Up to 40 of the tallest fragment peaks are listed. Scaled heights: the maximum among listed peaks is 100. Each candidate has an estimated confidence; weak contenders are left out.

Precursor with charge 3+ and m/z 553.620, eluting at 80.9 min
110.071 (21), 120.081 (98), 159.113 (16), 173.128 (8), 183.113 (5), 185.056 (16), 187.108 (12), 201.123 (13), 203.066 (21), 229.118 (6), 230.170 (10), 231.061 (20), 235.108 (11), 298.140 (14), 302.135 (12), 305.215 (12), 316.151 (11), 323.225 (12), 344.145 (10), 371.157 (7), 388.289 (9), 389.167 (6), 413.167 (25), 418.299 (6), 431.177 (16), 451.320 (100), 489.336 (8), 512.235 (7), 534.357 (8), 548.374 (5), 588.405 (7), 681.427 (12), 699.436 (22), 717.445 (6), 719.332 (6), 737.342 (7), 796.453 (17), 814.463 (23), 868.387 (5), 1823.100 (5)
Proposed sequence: DDISVDSLDFTK(+304.21) (secure, 99%)
Modifications: a TMTpro tag on K12
Formula: C66[13C]7H116N14[15N]2O27
Theoretical neutral mass: 1657.8371 Da
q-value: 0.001
Taxon: Rattus norvegicus
Neutral mass: 1657.838 Da
Fragment annotation: 120.081: F immonium, 159.113: int. SV-CO, 173.128: int. IS-CO, 183.113: int. IS-H2O, 187.108: int. SV, 201.123: int. IS, 203.066: a2, 229.118: int. DI, 231.061: b2, 302.135: int. SVD, 305.215: intact tag, 316.151: a3, 344.145: b3, 389.167: int. SVDS, 413.167: b4-H2O, 431.177: b4, 451.320: y1, 512.235: b5-H2O, 534.357: y2-H2O, 681.427: y3-H2O, 699.436: y3, 796.453: y4-H2O, 814.463: y4

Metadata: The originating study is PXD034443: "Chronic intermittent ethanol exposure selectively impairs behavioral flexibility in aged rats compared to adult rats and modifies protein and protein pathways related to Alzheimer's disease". Sample source (organism): Rattus norvegicus. Conditions of this sample: material: hippocampus; time: young adult (8 weeks old at start); tmt mix: ethanol gavage and water gavage rats; fraction: 11. The protease here was trypsin. Tandem mass spectra were obtained on Q Exactive HF.